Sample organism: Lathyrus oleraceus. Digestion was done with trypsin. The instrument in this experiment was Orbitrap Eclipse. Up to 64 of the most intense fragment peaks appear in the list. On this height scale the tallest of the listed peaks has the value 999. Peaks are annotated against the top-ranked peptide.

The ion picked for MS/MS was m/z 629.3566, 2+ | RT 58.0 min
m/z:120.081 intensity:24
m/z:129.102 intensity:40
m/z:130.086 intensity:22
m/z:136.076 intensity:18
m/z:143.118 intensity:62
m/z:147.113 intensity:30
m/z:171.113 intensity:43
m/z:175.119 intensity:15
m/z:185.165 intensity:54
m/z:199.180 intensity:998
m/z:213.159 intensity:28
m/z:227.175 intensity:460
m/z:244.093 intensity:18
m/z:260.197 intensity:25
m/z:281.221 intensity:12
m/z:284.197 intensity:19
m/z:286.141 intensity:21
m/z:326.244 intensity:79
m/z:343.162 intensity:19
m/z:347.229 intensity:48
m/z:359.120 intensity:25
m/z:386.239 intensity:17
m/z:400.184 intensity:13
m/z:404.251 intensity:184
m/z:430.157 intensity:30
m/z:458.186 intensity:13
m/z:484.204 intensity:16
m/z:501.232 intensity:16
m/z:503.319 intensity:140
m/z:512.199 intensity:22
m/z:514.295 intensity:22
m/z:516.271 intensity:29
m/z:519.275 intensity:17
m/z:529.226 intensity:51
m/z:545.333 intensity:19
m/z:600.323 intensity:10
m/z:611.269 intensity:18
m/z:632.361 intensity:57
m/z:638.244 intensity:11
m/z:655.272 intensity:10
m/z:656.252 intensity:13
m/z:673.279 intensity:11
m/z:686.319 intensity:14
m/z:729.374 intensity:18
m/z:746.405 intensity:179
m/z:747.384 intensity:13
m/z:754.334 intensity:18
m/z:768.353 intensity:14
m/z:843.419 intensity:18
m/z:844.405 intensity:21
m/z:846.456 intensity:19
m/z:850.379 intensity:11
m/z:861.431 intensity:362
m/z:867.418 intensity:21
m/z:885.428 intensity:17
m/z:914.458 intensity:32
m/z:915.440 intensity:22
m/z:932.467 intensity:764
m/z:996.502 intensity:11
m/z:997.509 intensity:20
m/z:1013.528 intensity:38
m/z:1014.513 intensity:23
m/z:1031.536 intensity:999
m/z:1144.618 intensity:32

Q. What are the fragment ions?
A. 129.102 [y1-H2O]; 130.086 [y1-NH3]; 143.118 [int VA-CO]; 147.113 [y1]; 171.113 [int VA]; 185.165 [int IV-CO]; 199.180 [a2]; 213.159 [int IV]; 227.175 [b2]; 244.093 [int NE]; 260.197 [y2]; 284.197 [int IVA]; 286.141 [int VAD]; 326.244 [b3]; 343.162 [int NEV]; 347.229 [y3]; 359.120 [int DNE]; 386.239 [y4-H2O]; 400.184 [int VADN]; 404.251 [y4]; 430.157 [int ADNE]; 458.186 [int DNEV]; 503.319 [y5]; 516.271 [y10++]; 632.361 [y6]; 729.374 [y7-NH3]; 746.405 [y7]; 843.419 [y8-H2O]; 844.405 [y8-NH3]; 861.431 [y8]; 914.458 [y9-H2O]; 915.440 [y9-NH3]; 932.467 [y9]; 1013.528 [y10-H2O]; 1014.513 [y10-NH3]; 1031.536 [y10]; 1144.618 [y11]

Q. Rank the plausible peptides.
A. {"LIVADNEVGSLK": "99%"}